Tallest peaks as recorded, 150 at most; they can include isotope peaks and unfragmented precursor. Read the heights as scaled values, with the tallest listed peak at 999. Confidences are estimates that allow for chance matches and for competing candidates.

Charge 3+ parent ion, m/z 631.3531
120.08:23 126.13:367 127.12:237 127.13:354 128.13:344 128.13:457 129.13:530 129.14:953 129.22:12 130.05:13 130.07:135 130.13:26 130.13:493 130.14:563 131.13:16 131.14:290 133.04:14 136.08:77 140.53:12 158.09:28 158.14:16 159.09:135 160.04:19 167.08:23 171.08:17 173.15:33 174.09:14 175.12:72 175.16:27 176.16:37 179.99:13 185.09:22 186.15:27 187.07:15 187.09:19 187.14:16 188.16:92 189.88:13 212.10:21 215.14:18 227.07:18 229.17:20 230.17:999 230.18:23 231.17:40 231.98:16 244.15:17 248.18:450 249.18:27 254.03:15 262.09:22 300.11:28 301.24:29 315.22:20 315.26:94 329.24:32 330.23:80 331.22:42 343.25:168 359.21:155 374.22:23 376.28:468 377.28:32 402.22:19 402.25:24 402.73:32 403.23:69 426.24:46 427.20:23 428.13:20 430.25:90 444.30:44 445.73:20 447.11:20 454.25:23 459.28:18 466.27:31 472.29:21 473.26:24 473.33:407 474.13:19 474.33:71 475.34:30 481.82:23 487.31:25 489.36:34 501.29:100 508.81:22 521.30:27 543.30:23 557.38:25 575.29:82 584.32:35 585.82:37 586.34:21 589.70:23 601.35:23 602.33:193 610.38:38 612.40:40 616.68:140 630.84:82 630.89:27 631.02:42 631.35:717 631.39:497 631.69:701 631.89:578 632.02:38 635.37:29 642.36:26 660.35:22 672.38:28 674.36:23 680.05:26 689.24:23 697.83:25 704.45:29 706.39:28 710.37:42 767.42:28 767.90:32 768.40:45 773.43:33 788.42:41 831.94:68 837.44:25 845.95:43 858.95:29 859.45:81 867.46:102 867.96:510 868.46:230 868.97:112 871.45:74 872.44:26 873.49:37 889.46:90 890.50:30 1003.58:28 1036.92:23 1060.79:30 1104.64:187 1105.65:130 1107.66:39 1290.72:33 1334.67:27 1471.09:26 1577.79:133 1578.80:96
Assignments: 126.13 = reporter ion | 127.12 = reporter ion | 127.13 = reporter ion | 128.13 = reporter ion | 128.13 = reporter ion | 129.13 = reporter ion | 129.14 = reporter ion | 130.13 = reporter ion | 130.13 = reporter ion | 130.14 = reporter ion | 131.13 = reporter ion | 131.14 = reporter ion | 133.04 = imm(C(cam)) | 159.09 = imm(W) | 230.17 = tag ion | 231.17 = tag ion isotope | 315.22 = y3 2+ | 331.22 = a1 | 359.21 = b1 | 376.28 = y1 | 377.28 = y1 isotope | 402.25 = a2 | 430.25 = b2 | 473.33 = y2 | 474.33 = y2 isotope | 501.29 = b3 | 584.32 = b4-H2O | 602.33 = b4 | 612.40 = y3-NH3 | 631.35 = precursor 3+ | 631.69 = precursor 3+ isotope | 632.02 = precursor 3+ 2nd isotope | 710.37 = b10 2+ | 767.42 = y11 2+ | 788.42 = b5 | 871.45 = b6-H2O | 873.49 = y5-NH3 | 889.46 = b6 | 890.50 = y5 | 1003.58 = y6 | 1104.64 = y7 | 1290.72 = y8
Peptide candidates:
#1 [TMT6plex]-EAATWTLTC[Carbamidomethyl]RPK[TMT6plex]	99%
PTMs: a TMT 6/10/11-plex tag on the N-terminus, carbamidomethylation on C9 and a TMT 6/10/11-plex tag on K12; Elemental formula: C78[13C]8H140N20[15N]2O23S; Monoisotopic mass: 1891.0391 Da; Error: -0.9 ppm; Intensity explained: 61%; Bond coverage: 10 of 11; Protein match: Mucin-5AC (MUC5AC, P98088); Position in protein: 5302-5313; Taxon: Homo sapiens; Peptide ends: one end was not made by the enzyme; Residues whose order the peaks leave open: T8-C9

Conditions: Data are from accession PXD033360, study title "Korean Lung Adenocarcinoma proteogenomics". Sampled organism(s): Homo sapiens. Sample conditions: material: lung tissue; clinical group: never-smoker lung adenocarcinoma without EGFR or ALK alteration; extract: tryptic peptides, high-pH reversed-phase fraction, global proteome; fraction: 10. Peptides were produced with trypsin as the protease. MS/MS on Q Exactive, fragmentation by HCD.